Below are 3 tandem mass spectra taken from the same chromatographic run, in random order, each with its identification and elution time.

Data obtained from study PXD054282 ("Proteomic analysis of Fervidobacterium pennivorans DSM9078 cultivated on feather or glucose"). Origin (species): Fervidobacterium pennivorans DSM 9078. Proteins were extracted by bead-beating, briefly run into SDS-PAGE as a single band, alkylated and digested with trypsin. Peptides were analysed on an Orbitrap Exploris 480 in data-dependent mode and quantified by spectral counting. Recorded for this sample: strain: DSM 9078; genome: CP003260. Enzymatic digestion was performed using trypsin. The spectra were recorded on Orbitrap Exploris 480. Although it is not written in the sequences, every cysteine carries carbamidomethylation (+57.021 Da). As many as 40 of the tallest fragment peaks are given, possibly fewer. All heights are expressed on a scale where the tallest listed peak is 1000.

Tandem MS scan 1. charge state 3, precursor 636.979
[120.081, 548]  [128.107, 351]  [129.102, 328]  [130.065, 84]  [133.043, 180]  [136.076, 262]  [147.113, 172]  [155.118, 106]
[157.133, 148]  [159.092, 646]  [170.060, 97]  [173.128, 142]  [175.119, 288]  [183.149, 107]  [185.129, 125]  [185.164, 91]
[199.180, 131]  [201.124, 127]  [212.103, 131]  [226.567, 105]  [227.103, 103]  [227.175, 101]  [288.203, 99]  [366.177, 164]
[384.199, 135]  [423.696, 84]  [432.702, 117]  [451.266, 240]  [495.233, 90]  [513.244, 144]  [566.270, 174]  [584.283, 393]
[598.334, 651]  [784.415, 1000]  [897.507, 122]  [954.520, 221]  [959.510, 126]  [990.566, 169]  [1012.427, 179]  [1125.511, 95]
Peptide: EVHFAPNCGLWFYLR
P(correct): 99%
Not ruled out: none found
Marked peaks:
imm(F)	120.08
imm(C(cam))	133.04
imm(Y)	136.08
imm(W)	159.09
y1	175.12
a2	201.12
int(PN)	212.10
y2	288.20
b3	366.18
y5-NH3 2+	384.20
y3	451.27
b4-H2O	495.23
b4	513.24
b5-H2O	566.27
b5	584.28
y4	598.33
y5	784.42
y7	954.52
b9	1012.43
b10	1125.51
Elution time: 89.8 minutes

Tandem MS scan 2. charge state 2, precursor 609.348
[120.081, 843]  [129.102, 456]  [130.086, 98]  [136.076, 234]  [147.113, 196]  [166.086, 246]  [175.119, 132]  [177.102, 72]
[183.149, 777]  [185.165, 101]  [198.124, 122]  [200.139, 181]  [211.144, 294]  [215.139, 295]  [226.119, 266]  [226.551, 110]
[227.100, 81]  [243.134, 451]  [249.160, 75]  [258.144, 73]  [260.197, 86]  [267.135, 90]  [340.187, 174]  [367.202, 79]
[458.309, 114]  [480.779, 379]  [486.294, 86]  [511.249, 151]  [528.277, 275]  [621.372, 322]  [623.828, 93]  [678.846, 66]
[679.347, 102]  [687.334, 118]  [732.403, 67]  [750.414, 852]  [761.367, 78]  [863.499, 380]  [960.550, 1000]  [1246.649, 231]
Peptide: SGIPIEYGLIR
P(correct): 99%
Not ruled out: none found
Marked peaks:
imm(Y)	136.08
y1	175.12
b3	258.14
int(PIE)	340.19
y6-NH3 2+	367.20
y4	458.31
y8 2+	480.78
y5	621.37
y6-H2O	732.40
y6	750.41
y7	863.50
y8	960.55
Elution time: 74.8 minutes

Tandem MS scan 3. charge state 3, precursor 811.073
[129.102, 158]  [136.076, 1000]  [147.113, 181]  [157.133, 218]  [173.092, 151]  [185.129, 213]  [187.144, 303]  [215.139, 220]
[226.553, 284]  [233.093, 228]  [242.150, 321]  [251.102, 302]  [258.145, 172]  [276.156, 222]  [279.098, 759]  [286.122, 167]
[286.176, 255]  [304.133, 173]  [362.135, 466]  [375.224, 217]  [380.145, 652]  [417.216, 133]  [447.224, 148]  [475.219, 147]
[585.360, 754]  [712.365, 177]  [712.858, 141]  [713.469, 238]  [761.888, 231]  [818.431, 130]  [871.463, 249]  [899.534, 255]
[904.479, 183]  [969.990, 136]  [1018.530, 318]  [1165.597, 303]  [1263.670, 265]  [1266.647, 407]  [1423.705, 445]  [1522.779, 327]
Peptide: YDTLMTAIVCSNYWKPIVEK
P(correct): 99%
Not ruled out: none found
Marked peaks:
y1-H2O	129.10
imm(Y)	136.08
y1	147.11
int(AI-CO)	157.13
int(TA)	173.09
int(AI)	185.13
int(TL-CO)	187.14
int(TL)	215.14
a2	251.10
y2-H2O	258.15
y2	276.16
b2	279.10
int(MTA-H2O)	286.12
int(TAI)	286.18
int(MTA)	304.13
b3-H2O	362.14
y3	375.22
b3	380.15
int(LMTA)	417.22
int(TLMT)	447.22
b4-H2O	475.22
y5	585.36
y12 2+	761.89
y13 2+	818.43
y7	899.53
y15 2+	904.48
y16 2+	969.99
y10	1263.67
y11	1423.71
y12	1522.78
Elution time: 95.5 minutes